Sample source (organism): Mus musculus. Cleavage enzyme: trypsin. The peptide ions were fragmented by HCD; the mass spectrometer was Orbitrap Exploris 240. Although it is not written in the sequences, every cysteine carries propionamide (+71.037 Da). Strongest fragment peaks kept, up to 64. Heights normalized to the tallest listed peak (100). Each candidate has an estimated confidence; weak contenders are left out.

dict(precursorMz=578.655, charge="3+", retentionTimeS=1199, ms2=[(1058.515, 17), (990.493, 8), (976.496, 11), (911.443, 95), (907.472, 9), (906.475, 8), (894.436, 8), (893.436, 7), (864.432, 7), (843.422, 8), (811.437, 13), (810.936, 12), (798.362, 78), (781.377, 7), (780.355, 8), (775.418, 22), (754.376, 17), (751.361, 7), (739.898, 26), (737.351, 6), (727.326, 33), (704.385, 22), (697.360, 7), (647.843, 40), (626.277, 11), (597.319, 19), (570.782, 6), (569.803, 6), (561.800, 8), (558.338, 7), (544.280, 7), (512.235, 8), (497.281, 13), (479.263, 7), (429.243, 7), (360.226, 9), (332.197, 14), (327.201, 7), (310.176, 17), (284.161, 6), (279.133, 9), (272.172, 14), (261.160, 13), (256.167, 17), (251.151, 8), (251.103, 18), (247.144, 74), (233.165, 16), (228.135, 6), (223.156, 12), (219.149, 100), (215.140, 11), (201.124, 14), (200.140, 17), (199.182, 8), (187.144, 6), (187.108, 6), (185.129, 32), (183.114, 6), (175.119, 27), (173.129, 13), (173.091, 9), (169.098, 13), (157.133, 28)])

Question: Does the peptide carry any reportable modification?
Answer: No.

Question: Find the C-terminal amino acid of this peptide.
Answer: Arginine, written R.

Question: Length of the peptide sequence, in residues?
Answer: 16 residues long.

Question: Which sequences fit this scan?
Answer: LAAALTAEPEPERPLR
Estimated probability: 99%

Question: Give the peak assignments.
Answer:
| m/z | ion |
|---|---|
| 175.119 | y1 |
| 497.281 | y8++ |
| 561.800 | y9++ |
| 597.319 | y10++ |
| 647.843 | y11++ |
| 704.385 | y12++ |
| 739.898 | y13++ |
| 775.418 | y14++ |
| 810.936 | y15++ |
| 185.129 | b2 |
| 256.167 | b3 |
| 327.201 | b4 |
| 157.133 | a2 |
| 811.437 | y15++ 13C |
Further peaks fit a co-eluting peptide: VFLATNSDYK [z=2] - b2 247.144, y2 310.176, b3 360.226, y4 512.235, y5 626.277, y6 727.326, y7 798.362, y8 911.443, y9 1058.515